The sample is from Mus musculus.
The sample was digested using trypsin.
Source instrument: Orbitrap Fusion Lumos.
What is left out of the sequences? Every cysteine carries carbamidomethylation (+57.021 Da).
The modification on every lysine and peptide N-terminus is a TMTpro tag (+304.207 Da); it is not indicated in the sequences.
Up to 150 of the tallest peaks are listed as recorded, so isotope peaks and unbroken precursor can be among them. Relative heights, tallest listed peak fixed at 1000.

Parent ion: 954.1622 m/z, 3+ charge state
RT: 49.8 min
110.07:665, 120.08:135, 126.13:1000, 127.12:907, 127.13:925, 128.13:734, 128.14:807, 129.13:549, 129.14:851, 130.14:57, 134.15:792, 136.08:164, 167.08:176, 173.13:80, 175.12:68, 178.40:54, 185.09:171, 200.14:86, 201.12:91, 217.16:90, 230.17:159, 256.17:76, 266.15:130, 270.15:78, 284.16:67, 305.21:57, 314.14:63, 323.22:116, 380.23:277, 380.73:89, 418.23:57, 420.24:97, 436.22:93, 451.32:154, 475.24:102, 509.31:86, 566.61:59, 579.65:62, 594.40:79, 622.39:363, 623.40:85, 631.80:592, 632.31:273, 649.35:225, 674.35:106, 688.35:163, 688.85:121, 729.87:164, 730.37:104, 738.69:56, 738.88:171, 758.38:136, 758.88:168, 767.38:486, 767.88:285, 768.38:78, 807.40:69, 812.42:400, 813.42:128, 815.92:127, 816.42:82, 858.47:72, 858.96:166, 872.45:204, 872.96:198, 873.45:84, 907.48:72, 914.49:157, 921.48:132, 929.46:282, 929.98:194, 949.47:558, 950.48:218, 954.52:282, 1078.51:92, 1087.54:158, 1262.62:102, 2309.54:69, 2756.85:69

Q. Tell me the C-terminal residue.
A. V, that is, valine.

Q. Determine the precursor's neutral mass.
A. The calculation (m/z − 1.00728) × 3 returns 2859.465 Da.

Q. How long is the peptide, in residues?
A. Length: 24 residues.

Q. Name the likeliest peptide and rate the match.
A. DTQYHPTDITGPLNLSDPSVSTVV, almost certain

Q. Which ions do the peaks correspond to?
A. 110.07 = imm H, 126.13 = reporter ion, 127.12 = reporter ion, 127.13 = reporter ion, 128.13 = reporter ion, 128.14 = reporter ion, 129.13 = reporter ion, 129.14 = reporter ion, 130.14 = reporter ion, 134.15 = reporter ion, 136.08 = imm Y, 167.08 = PS-H2O internal, 173.13 = LS-CO internal, 185.09 = PS internal, 201.12 = LS internal, 217.16 = y(2), 266.15 = PSV-H2O internal, 284.16 = PSV internal, 305.21 = cleaved tag, 314.14 = PTD internal, 420.24 = b(1), 475.24 = b(5)²⁺, 631.80 = b(8)²⁺, 632.31 = b(8)²⁺ iso1, 649.35 = b(3), 688.35 = b(9)²⁺, 688.85 = b(9)²⁺ iso1, 729.87 = b(10)-H2O²⁺, 730.37 = b(10)-H2O²⁺ iso1, 738.88 = b(10)²⁺, 758.38 = b(11)-H2O²⁺, 758.88 = b(11)-NH3²⁺, 767.38 = b(11)²⁺, 767.88 = b(11)²⁺ iso1, 768.38 = b(11)²⁺ iso2, 807.40 = b(12)-NH3²⁺, 812.42 = b(4), 813.42 = b(4) iso1, 815.92 = b(12)²⁺, 816.42 = b(12)²⁺ iso1, 872.45 = b(13)²⁺, 872.96 = b(13)²⁺ iso1, 873.45 = b(13)²⁺ iso2, 921.48 = a(5), 929.46 = b(14)²⁺, 949.47 = b(5), 950.48 = b(5) iso1, 1078.51 = b(17)-NH3²⁺, 1262.62 = b(8)